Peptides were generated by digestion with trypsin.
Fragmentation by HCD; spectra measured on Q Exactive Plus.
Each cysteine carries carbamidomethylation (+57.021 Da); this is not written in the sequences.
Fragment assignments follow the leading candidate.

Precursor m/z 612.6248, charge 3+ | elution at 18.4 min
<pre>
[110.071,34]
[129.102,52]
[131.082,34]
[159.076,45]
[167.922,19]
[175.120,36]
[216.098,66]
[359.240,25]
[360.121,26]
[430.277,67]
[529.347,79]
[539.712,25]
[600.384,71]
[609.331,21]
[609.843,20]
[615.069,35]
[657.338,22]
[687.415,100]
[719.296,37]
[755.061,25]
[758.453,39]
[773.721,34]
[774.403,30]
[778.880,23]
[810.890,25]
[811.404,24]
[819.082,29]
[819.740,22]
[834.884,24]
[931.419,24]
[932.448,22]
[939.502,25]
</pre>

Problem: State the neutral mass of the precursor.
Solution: Using (m/z − 1.00728) × 3, the mass is 1834.853 Da.

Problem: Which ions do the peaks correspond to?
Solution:
y1	175.120
y3	359.240
y4	430.277
y5	529.347
y6	600.384
y7	687.415
y8	758.453
y15++	810.890
b2	216.098
b6	719.296
b9++	539.712
internal-AS-CO	131.082
internal-AS	159.076
internal-PDM(ox)	360.121

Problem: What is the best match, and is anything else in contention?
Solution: SQMKEDPDM(ox)ASAVAAIR
Reliability: confident